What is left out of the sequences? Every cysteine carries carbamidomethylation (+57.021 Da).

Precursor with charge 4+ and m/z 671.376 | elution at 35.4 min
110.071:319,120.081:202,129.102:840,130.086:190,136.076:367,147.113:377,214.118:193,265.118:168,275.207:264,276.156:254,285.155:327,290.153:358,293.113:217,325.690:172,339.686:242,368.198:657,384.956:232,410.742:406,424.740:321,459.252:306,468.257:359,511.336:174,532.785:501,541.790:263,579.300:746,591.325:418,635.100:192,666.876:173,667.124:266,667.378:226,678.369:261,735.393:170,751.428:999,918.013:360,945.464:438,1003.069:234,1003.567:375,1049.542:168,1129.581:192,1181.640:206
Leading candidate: LRN[+0.9840]GHVGISFVPKETGEHLVHVKK
Reliability: highly likely
Chemical formula: C121H196N36O33
Matched intensity: 75%
Bonds covered: 10 of 23
From protein: Filamin-A (FLNA, P21333)
Residues: 2002-2025
Matched peaks:
ion	m/z
y_1	147.113
y_2	275.207
y_4	511.336
y_13^2+	751.428
y_16^2+	918.013
y_18^2+	1003.069
b_5	579.300
b_5^2+	290.153
b_6	678.369
b_6^2+	339.686
b_7	735.393
b_7^2+	368.198
b_8^2+	424.740
b_9^2+	468.257
b_10^2+	541.790
b_11	1181.640
b_11^2+	591.325
y_1-18	129.102
y_1-17	130.086
b_9-18^2+	459.252
b_10-18^2+	532.785
precursor-18^4+	666.876
precursor-17^4+	667.124
imm. H	110.071
imm. F	120.081
precursor-17^4+ iso1	667.378
y_18^2+ iso1	1003.567

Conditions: Taxonomy: Homo sapiens. Deep proteome mapping of normal healthy human ureter tissue. Whole-tissue protein extract was prefractionated by OFFGel isoelectric focusing into 12 fractions, each digested and analysed separately, and the resulting proteome was compared qualitatively with urine, urinary exosome, kidney, bladder and prostate databases. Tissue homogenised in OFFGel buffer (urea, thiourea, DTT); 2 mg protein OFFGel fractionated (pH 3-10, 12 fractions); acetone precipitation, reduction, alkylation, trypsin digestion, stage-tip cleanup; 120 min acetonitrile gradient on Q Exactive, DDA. Conditions of this sample: run type: fraction series; material: ureter tissue; clinical group: healthy; extract: whole tissue protein extract, OFFGel isoelectric focusing prefractionation, tryptic digest; method: Q Exactive, 120 min reversed-phase gradient, DDA; fraction: OFFGel fraction 4. Proteolysis was carried out with trypsin. Acquired with HCD fragmentation.